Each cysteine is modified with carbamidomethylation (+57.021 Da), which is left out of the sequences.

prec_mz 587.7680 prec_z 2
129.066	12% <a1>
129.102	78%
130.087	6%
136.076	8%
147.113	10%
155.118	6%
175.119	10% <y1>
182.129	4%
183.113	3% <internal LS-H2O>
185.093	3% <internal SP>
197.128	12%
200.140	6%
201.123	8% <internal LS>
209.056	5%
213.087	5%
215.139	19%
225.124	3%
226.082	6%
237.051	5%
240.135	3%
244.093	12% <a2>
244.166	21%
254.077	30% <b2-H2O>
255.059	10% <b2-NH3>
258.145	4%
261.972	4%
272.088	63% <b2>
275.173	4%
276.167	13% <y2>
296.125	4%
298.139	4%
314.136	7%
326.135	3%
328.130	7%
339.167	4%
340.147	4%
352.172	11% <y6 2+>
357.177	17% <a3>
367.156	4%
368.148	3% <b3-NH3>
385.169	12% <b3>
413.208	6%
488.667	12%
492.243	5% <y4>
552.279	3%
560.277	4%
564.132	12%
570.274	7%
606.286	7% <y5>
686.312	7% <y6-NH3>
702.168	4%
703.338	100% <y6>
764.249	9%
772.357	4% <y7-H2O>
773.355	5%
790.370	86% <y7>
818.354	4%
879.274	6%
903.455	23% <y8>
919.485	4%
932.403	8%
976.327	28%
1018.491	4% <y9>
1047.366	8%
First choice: [Acetyl]-NDLSPNSETR
Estimated confidence: 0.65
Lower-ranked matches: something unlisted (0.35)

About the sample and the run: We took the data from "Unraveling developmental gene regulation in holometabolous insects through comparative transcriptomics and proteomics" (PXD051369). Sampled organism(s): Bombyx mori. Sample details: material: whole animal; time: egg, freshly laid (white); stage: egg. Protease used: trypsin. Instrument: Orbitrap Exploris 480, HCD.